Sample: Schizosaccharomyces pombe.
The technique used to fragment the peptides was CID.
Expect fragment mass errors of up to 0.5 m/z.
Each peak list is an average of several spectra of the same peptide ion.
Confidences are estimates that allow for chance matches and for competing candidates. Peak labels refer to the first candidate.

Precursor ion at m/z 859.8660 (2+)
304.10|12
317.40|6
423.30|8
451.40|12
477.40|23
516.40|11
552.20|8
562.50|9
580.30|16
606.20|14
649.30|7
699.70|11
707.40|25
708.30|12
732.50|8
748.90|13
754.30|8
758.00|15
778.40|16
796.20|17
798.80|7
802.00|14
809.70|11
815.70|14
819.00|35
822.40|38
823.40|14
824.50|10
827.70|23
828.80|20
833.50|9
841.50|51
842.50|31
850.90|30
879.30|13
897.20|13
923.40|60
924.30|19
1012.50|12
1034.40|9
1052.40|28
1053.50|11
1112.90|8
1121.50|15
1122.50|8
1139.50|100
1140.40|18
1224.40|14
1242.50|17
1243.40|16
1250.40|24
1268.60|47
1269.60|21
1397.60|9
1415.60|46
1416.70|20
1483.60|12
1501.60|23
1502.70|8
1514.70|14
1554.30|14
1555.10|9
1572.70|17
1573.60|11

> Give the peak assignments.
317.40 (y3) | 477.40 (y4) | 606.20 (y5) | 707.40 (y6) | 822.40 (y7) | 923.40 (y8) | 1052.40 (y9) | 1139.50 (y10) | 1268.60 (y11) | 1415.60 (y12) | 1514.70 (y13) | 758.00 (y13++) | 304.10 (b3) | 580.30 (b5) | 796.20 (b7) | 1012.50 (b9) | 1242.50 (b11) | 1501.60 (b13) | 1572.70 (b14) | 1121.50 (y10-H2O) | 1397.60 (y12-H2O) | 649.30 (b6-H2O) | 778.40 (b7-H2O) | 879.30 (b8-H2O) | 1224.40 (b11-H2O) | 1483.60 (b13-H2O) | 423.30 (a4) | 552.20 (a5) | 850.90 (precursor-H2O++) | 708.30 (y6 iso1) | 823.40 (y7 iso1) | 924.30 (y8 iso1) | 1053.50 (y9 iso1) | 1140.40 (y10 iso1) | 1243.40 (b11 iso1) | 1269.60 (y11 iso1) | 1416.70 (y12 iso1) | 1502.70 (b13 iso1) | 1573.60 (b14 iso1)

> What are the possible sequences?
#1 GM[+15.9949]VFESETDTEC[+57.0215]VAK, 99%

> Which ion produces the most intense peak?
The annotation at m/z 1139.50 is y10, which stands for the last 10 residues (SETDTECVAK), charge 1+.